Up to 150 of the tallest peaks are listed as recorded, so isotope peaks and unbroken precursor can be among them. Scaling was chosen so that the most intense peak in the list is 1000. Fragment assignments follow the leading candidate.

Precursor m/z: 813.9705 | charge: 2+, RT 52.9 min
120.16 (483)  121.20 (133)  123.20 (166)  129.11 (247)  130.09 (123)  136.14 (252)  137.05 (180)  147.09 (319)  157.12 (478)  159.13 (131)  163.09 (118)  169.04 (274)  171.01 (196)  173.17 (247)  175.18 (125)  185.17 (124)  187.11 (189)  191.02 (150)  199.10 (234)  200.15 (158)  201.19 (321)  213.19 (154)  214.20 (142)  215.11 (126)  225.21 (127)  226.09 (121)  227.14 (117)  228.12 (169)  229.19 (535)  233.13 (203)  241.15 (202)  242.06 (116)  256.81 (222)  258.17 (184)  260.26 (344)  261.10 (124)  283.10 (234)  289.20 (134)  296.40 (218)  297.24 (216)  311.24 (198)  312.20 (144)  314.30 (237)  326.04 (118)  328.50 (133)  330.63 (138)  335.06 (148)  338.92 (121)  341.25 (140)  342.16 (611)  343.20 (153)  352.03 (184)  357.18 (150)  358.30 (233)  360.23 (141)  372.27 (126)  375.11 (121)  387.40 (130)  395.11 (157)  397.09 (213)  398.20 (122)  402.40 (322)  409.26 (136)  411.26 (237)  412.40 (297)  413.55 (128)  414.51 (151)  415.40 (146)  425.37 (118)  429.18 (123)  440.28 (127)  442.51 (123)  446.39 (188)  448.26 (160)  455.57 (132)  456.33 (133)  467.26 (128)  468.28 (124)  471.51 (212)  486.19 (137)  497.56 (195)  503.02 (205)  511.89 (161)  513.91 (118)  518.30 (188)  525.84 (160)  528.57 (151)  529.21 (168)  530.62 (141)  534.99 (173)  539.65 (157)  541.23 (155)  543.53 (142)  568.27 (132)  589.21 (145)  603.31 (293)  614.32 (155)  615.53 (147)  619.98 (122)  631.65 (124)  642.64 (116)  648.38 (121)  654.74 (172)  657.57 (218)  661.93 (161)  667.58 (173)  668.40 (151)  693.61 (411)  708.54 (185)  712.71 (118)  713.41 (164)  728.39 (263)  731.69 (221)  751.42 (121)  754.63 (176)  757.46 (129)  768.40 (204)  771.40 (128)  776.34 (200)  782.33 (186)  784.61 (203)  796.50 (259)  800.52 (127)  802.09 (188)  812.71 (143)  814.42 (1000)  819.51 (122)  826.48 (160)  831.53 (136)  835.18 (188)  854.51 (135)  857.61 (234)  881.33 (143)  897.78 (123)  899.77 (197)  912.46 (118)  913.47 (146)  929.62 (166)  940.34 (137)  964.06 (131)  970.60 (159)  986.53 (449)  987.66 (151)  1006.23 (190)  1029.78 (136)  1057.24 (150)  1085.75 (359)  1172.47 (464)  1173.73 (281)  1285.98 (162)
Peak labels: y1-H2O 129.11 | y1 147.09 | a2 201.19 | b2 229.19 | y2 260.26 | a3 314.30 | b3 342.16 | y9 2+ 543.53 | y6 728.39 | y7 857.61 | y8 986.53 | y8 13C 987.66 | y9 1085.75 | y10 1172.47
Ranking:
1. IDLLSVEELNQIIK 99%
Formula: C73H127N17O24; Monoisotopic mass: 1625.9240 Da; Precursor mass error: +1.5 ppm; Intensity explained: 16%; Bonds covered: 9 of 13; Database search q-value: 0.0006

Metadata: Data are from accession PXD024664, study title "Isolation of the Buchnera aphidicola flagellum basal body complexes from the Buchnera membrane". Species of origin: Buchnera aphidicola str. APS (Acyrthosiphon pisum). Peptides were produced with trypsin as the protease. The instrument used was Orbitrap Fusion. Fragment m/z values are accurate only to about 0.5.